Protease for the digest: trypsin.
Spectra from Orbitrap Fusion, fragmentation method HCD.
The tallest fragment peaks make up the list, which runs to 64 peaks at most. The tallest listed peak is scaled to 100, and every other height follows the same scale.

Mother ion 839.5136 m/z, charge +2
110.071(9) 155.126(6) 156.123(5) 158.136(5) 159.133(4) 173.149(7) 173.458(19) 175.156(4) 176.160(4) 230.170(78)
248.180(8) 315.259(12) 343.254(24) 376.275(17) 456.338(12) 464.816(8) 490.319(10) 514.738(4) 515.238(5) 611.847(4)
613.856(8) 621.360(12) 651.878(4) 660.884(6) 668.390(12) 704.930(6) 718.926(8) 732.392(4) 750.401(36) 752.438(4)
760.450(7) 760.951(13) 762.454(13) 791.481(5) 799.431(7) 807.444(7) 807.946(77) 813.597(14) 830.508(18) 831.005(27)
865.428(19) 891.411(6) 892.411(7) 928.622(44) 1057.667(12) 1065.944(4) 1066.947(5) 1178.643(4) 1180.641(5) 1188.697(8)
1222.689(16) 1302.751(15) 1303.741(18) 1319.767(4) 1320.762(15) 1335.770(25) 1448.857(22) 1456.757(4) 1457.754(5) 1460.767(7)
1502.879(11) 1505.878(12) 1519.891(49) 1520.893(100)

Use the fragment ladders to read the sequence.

Neutral precursor mass: 1677.013 Da, from m/z 839.5136 at charge 2+.

y series, reading in from the C-terminus, initial value water plus a proton (19.018):
y1 376.275: +357.257 = K(+229.16)
y2 490.319: +114.044 = N
y3 621.360: +131.041 = M
y4 750.401: +129.041 = E
y5 865.428: +115.027 = D
y6 1222.689: +357.261 = K(+229.16)
y7 1335.770: +113.081 = L/I
From the end of the y ladder to the whole peptide (MH+): 342.25 = L/I with the terminal +229.16

The b series goes from the N-terminus, and its starting value is a proton (1.007):
b1 343.254: +342.247 = L/I with the terminal +229.16
b2 456.338: +113.084 = L/I
b3 813.597: +357.259 = K(+229.16)
b4 928.622: +115.025 = D
b5 1057.667: +129.045 = E
b6 1188.697: +131.030 = M
b7 1302.751: +114.054 = N
Interval from the last b ion to the full peptide (MH+ less H2O): 357.26 = K(+229.16)

With a calculated mass of 1677.010 Da, (+229.16)-ILK(+229.16)DEMNK(+229.16) is the matched peptide. The steps do not tell L from I, so the letters chosen there are not shown by the ladders.

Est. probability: 0.99
Ions assigned:
230.170	intact tag
315.259	a1
343.254	b1
376.275	y1
456.338	b2
464.816	b4(2+)
490.319	y2
611.847	y6(2+)
621.360	y3
651.878	b7(2+)
668.390	y7(2+)
732.392	y4-18
750.401	y4
813.597	b3
830.508	precursor-18(2+)
831.005	precursor-17(2+)
865.428	y5
928.622	b4
1057.667	b5
1188.697	b6
1222.689	y6
1302.751	b7
1335.770	y7